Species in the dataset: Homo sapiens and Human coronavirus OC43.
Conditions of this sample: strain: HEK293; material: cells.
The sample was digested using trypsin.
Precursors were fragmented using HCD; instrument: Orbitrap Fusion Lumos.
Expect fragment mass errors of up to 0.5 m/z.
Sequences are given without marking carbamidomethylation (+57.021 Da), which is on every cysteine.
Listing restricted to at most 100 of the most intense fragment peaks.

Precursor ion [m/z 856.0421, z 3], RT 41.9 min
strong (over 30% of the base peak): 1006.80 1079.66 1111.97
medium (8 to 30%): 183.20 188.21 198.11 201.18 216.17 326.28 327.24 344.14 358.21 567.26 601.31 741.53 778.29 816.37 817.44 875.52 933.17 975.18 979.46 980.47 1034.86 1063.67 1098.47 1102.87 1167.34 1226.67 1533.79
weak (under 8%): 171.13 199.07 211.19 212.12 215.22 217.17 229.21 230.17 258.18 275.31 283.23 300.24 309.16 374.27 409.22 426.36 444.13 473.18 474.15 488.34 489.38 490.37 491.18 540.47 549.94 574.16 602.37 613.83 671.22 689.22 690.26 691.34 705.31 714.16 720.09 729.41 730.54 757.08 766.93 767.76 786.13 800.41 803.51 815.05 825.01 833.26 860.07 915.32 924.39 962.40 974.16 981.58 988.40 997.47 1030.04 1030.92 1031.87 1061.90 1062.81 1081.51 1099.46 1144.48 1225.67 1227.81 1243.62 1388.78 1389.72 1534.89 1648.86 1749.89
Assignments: 567.26 -> y5, 1098.47 -> y10, 803.51 -> y14^2+, 860.07 -> y15^2+ +I, 988.40 -> y17^2+ +EQ, 1061.90 -> y18^2+ +F, 229.21 -> b2 +DI, 444.13 -> b4 +NT, 1081.51 -> y10-NH3, 979.46 -> y17-H2O^2+, 211.19 -> b2-H2O, 326.28 -> b3-NH3, 201.18 -> a2, 1099.46 -> y10 iso1
Potential peptides: {"DINTFEQIDDYNPDTAM(+15.99)PAHSR": "fairly confident"}
Mods: oxidation on M17
Matched intensity: 12%
Bonds covered: 7 of 21
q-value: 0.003
Observed mass: 2565.104 Da